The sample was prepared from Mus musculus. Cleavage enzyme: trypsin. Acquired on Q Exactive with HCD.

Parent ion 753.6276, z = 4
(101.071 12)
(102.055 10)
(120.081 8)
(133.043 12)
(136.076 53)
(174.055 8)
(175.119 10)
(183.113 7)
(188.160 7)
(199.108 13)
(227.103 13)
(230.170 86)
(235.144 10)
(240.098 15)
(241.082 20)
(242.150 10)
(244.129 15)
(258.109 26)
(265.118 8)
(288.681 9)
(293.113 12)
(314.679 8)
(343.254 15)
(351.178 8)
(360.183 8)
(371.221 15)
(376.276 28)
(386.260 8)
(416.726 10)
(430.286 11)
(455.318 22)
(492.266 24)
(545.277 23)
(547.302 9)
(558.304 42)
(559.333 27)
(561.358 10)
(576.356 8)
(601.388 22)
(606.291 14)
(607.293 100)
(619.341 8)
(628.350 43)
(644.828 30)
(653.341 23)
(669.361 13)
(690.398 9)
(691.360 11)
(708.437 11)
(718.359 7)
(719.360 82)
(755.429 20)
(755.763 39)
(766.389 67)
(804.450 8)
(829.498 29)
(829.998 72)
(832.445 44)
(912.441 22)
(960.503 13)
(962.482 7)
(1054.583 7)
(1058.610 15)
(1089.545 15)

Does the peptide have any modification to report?
Yes. Modification list: a TMT 6/10/11-plex tag on the N-terminus, carbamidomethylation on C4, oxidation to kynurenine on W13 and a TMT 6/10/11-plex tag on K21.

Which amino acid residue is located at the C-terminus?
Lysine, i.e. K.

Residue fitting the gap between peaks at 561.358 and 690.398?
The two peaks differ by 129.040; this matches glutamate (E), residue mass 129.043.

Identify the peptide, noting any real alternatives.
  (+229.16)-LSEC(+57.02)LQEVYEPEW(+3.99)PGRDEANK(+229.16) (0.90)

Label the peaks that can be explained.
y1 at 376.276, y3 at 561.358, y4 at 690.398, y8++ at 558.304, y9++ at 653.341, y11++ at 766.389, y13++ at 912.441, b1 at 343.254, b2 at 430.286, b3 at 559.333, b4 at 719.360, b5 at 832.445, b6 at 960.503, b7 at 1089.545, y9-NH3++ at 644.828, a4 at 691.360, a5 at 804.450, imm. Q at 101.071, imm. E at 102.055, imm. C(cam) at 133.043, imm. Y at 136.076, intact tag at 230.170

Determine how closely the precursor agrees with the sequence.
theoretical_mz=753.6260; error=+2.2 ppm.

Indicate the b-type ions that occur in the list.
b1, b2, b3, b4, b5, b6 and b7.

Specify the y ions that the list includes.
y1, y3, y4, y8, y9, y11 and y13.